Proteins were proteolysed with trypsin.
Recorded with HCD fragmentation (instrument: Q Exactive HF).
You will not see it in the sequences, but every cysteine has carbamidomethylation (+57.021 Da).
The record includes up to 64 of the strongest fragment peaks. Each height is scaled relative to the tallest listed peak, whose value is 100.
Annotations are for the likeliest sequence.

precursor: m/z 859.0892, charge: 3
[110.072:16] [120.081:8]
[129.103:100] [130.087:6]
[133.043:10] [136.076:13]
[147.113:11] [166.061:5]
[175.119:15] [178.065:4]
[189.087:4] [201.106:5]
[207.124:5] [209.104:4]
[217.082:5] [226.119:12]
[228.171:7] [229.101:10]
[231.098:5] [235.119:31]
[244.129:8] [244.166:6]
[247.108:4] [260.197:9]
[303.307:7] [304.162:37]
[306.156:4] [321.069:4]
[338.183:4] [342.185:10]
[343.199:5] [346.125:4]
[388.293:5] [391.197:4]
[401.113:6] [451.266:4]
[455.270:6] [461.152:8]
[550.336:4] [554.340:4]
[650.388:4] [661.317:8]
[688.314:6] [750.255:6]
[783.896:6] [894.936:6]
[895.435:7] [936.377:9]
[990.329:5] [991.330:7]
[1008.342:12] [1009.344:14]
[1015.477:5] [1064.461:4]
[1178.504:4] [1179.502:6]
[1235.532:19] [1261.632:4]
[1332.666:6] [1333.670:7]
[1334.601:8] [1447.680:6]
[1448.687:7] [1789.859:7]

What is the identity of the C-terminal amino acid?
Arginine (R).

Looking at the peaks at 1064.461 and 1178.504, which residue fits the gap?
Gap: 114.043 | Match: asparagine (N) | Residue mass: 114.043

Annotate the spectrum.
y1 at 175.119, y2 at 304.162, y5 at 661.317, y7 at 936.377, y8 at 1064.461, y9 at 1178.504, y10 at 1235.532, y11 at 1334.601, y12 at 1447.680, y15^2 at 894.936, b2 at 228.171, b3 at 343.199, b6 at 688.314, b9 at 1015.477, internal PMI at 342.185, internal DTE at 346.125, internal PMIL at 455.270, internal DTED at 461.152, internal PMILV at 554.340, Imm-C(cam) at 133.043, y15^2+i at 895.435, y12+i at 1448.687

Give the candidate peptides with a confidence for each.
VKDTEDVPMILVGNKCDLEDER (almost certain, 99%)